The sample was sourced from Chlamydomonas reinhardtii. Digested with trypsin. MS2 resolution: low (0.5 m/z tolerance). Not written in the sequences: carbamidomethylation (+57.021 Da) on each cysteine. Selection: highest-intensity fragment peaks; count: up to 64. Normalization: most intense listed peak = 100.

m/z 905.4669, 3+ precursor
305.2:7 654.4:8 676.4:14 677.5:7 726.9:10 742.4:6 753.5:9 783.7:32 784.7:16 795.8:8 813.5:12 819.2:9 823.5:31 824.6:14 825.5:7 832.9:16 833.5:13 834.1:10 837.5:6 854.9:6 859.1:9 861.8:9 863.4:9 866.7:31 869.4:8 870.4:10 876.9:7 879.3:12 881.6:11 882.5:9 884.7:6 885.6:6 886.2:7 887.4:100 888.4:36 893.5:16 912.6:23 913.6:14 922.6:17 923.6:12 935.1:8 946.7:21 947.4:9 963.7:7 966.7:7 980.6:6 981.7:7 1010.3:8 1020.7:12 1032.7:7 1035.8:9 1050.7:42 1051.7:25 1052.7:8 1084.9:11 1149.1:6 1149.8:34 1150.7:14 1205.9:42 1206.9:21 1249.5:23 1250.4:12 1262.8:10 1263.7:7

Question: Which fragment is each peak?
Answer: 305.2 (y3) | 676.4 (y6) | 677.5 (y6 M+1) | 726.9 (b15 2+) | 742.4 (b8) | 783.7 (b16 2+) | 813.5 (b9) | 823.5 (y7) | 824.6 (y7 M+1) | 832.9 (b17 2+) | 912.6 (b10) | 913.6 (b10 M+1) | 922.6 (y8) | 923.6 (y8 M+1) | 946.7 (b19 2+) | 981.7 (a11) | 1032.7 (y9-H2O) | 1050.7 (y9) | 1051.7 (y9 M+1) | 1084.9 (b21 2+) | 1149.1 (b22 2+) | 1149.8 (y10) | 1205.9 (b23 2+) | 1249.5 (b24 2+) | 1262.8 (y11) | 1263.7 (y11 M+1)

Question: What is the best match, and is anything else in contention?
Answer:
#1 KGGGDVEVAVPENEALVQVFEELSAK (prob. 99%)

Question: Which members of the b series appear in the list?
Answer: b8, b9, b10, b15, b16, b17, b19, b21, b22, b23 and b24.